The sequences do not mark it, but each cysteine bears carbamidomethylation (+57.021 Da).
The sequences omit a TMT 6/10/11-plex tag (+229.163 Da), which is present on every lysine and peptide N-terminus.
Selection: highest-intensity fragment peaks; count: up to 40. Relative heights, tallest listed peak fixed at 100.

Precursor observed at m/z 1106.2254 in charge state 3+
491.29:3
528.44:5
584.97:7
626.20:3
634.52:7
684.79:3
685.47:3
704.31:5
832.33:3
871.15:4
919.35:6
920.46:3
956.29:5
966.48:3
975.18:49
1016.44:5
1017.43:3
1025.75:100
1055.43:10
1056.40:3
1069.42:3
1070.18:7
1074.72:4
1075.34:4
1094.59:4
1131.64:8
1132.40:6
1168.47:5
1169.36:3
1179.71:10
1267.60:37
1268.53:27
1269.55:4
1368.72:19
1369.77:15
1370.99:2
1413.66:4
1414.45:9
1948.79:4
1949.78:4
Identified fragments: 1025.75 (y16 2+), 975.18 (y15 2+), 1267.60 (b10), 1268.53 (b10 13C), 1368.72 (b11), 1369.77 (b11 13C), 1055.43 (b8), 1179.71 (y8), 1131.64 (y18 2+), 919.35 (y6), 1016.44 (y16-H2O 2+), 704.31 (y4), 1168.47 (b9), 956.29 (b7), 1413.66 (b24 2+), 1949.78 (y15 13C), 1948.79 (y15), 920.46 (y6 13C), 1056.40 (b8 13C), 491.29 (y2), 832.33 (y5), 1169.36 (b9 13C), 626.20 (b4), 1069.42 (b18 2+)
First choice: LPADSENVLVTPSQDDQVEMSQNVDK (90%)
Theoretical neutral mass: 3315.6546 Da
Order not fixed by the main ion series: L1-D4, S5-N7, P12-V18, E19-M20, N23-V24, D25-K26

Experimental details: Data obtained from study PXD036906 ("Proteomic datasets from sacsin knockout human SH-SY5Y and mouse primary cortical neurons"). Sample organism: Mus musculus. enzyme=trypsin. The fragmentation method was CID. MS2 resolution: low (0.5 m/z tolerance).